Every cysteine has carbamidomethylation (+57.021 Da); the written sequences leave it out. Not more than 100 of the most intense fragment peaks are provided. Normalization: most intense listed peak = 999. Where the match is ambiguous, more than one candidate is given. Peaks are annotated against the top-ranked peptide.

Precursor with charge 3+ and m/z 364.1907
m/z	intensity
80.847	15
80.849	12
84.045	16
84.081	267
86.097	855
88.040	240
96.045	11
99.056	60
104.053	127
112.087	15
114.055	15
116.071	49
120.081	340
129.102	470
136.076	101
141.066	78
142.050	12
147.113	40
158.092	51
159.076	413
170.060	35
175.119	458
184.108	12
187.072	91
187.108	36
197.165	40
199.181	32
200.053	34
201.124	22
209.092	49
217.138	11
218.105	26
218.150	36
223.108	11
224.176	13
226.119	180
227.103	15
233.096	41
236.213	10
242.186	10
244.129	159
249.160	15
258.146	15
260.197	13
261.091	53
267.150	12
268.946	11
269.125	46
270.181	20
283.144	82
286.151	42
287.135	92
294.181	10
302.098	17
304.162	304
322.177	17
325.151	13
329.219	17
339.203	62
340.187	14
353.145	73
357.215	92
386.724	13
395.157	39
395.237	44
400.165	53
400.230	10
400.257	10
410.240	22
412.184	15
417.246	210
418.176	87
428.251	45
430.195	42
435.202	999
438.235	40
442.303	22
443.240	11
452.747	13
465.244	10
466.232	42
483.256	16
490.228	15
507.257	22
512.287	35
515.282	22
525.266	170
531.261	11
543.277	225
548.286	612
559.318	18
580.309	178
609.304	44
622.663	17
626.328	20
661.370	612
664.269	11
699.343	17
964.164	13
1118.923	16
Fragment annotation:
  175.119 y1
  304.162 y2
  435.202 y3
  218.105 y3 2+
  548.286 y4
  661.370 y5
  395.237 y6 2+
  452.747 y7 2+
  187.072 b2
  302.098 b3
  430.195 b4
  543.277 b5
  158.092 y1-NH3
  286.151 y2-H2O
  287.135 y2-NH3
  418.176 y3-NH3
  531.261 y4-NH3
  386.724 y6-NH3 2+
  412.184 b4-H2O
  525.266 b5-H2O
  88.040 a1
  159.076 a2
  515.282 a5
  233.096 int ME-CO
  242.186 int KL
  244.129 int DK
  261.091 int ME
  357.215 int DKL
  428.251 int ADKL
  84.045 Imm-E-H2O
  84.081 Imm-K-NH3
  86.097 Imm-L/I
  104.053 Imm-M
  112.087 Imm-R-NH3
Proposed sequence: DADKLIMER
P(correct): 99%
Close rivals: none
Modified residues: none
Calculated mass: 1089.5488 Da
Mass error: +1.3 ppm
Intensity explained: 67%
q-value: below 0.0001
Stretches of unproven order: D1-A2

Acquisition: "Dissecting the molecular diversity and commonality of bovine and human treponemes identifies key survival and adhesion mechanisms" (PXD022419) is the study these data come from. The sample: organism: Treponema phagedenis; material: cell pellet. The proteins had been digested by trypsin. The mass spectrometer used for acquisition was Q Exactive.